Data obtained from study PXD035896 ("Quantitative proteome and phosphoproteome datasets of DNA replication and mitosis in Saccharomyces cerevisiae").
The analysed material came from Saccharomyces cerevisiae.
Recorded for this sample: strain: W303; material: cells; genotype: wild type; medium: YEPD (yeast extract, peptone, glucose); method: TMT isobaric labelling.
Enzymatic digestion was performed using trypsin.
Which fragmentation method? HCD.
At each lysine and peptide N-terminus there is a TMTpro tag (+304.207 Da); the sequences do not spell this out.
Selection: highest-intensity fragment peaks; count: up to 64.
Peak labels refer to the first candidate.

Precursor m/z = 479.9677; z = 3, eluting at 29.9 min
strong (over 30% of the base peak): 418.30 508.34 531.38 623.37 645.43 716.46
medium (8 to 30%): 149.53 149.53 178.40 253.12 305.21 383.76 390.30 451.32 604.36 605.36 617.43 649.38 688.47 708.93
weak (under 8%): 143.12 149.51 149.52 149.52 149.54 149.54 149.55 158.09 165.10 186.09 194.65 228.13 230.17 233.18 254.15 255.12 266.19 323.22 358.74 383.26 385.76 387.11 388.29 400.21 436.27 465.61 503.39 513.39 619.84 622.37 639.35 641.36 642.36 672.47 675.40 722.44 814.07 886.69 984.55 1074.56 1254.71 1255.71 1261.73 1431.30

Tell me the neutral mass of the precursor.
1436.881 Da, found by subtracting 1.00728 from the m/z and multiplying the difference by 3.

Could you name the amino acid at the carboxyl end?
Lysine [K].

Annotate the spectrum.
- internal NA-CO, 158.09
- internal NA, 186.09
- internal IN, 228.13
- whole tag, 305.21
- a1, 390.30
- b1, 418.30
- y1, 451.32
- a2, 503.39
- y2, 508.34
- b2, 531.38
- y3-H2O, 605.36
- a3, 617.43
- y3, 623.37
- b3, 645.43
- a4, 688.47
- b4, 716.46
- y4, 722.44

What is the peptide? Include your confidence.
  LINAVDGK 0.99